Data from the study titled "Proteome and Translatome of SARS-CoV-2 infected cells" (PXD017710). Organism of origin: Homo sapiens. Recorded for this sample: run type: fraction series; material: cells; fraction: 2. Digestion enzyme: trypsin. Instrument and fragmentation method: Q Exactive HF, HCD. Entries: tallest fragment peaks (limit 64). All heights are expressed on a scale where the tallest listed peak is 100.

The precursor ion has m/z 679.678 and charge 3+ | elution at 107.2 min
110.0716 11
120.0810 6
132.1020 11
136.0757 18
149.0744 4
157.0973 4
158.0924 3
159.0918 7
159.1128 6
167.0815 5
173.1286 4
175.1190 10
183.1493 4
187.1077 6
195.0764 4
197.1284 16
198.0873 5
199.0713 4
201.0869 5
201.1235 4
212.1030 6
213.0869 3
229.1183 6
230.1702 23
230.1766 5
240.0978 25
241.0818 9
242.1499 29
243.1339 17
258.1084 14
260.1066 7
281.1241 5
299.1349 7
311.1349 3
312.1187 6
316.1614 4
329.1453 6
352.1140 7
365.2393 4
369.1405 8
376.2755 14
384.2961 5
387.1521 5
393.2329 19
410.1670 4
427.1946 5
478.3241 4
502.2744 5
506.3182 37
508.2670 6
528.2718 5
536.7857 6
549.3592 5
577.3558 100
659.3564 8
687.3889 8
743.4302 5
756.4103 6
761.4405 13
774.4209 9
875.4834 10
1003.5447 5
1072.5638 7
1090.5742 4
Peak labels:
132.1020: y1
136.0757: Imm-Y
159.1128: internal SV-CO
187.1077: internal SV
201.0869: internal EA
201.1235: internal VE-CO
229.1183: internal VE
230.1702: whole tag
240.0978: internal EQ-H2O
242.1499: y2-H2O
243.1339: y2-NH3
258.1084: internal EQ
260.1066: internal MQ
281.1241: internal PSN-H2O
299.1349: internal PSN
311.1349: internal QEA-H2O
329.1453: internal QEA
365.2393: a1
369.1405: internal EQE-H2O
387.1521: internal EQE
393.2329: b1
427.1946: internal PSNQ
478.3241: a2
506.3182: b2
549.3592: a3
577.3558: b3
743.4302: b5-H2O
761.4405: b5
875.4834: b6
1003.5447: b7
1072.5638: b8-H2O
1090.5742: b8
Ranking: {"[+229.1629]-YLAPSNQSVEQEAMQL": "almost certain"}
Modified residues: a TMT 6/10/11-plex tag on the N-terminus | Formula: C85[13C]4H142N21[15N]O30S | Theoretical neutral mass: 2036.0087 Da | Share of listed intensity explained: 67% | Backbone bonds with an ion: 8 of 15 | Source protein: GPN-loop GTPase 2 (GPN2, Q9H9Y4) | Residues: 295-310 | Measured neutral mass: 2036.012 Da | Order not shown by the fragments: P4-S5, V9-Q15